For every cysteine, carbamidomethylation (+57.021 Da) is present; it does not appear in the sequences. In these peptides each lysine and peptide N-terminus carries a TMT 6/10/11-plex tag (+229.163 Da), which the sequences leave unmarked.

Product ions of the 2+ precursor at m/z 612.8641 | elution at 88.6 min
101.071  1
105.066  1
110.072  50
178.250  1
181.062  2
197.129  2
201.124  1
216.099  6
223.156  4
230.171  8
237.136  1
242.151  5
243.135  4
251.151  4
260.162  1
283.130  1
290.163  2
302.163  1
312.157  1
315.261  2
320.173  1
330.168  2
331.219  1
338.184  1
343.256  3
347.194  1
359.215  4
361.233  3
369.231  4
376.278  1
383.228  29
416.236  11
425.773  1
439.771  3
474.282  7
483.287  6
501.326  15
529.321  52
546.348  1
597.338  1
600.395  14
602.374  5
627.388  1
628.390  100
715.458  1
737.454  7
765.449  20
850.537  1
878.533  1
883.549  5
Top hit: EGLVHISQL, high, 99%
Mods: only the fixed ones | Calculated monoisotopic mass: 1223.7077 Da | Share of listed intensity explained: 90% | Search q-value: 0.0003 | Source protein: Polyribonucleotide nucleotidyltransferase (pnp, B8FR00) | Protein's organism: Desulfitobacterium hafniense | Observed mass: 1223.714 Da | Residues the ladder does not order: Q8-L9
Fragment ions:
ion	m/z
imm. Q	101.071
imm. H	110.072
internal-IS	201.124
internal-SQ	216.099
internal-HI-CO	223.156
whole tag	230.171
internal-VH	237.136
y2-H2O	242.151
y2-NH3	243.135
internal-HI	251.151
y2	260.162
internal-HIS-H2O	320.173
y3-NH3	330.168
a1	331.219
internal-HIS	338.184
y3	347.194
b1	359.215
b5 2+	383.228
b2	416.236
b6 2+	439.771
b7-H2O 2+	474.282
b7 2+	483.287
a3	501.326
b3	529.321
y5	597.338
a4	600.395
b4	628.390
a5	737.454
b5	765.449
a6	850.537
b6	878.533

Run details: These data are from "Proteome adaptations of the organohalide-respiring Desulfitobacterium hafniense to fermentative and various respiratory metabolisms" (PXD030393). In terms of species, the sample is from Desulfitobacterium hafniense DCB-2. Conditions of this sample: strain: DCB-2; material: cells; extract: OFF-Gel peptide fraction; fraction: 04. Digestion of the proteins employed trypsin. Instrument: Orbitrap Fusion Lumos (fragmentation by HCD).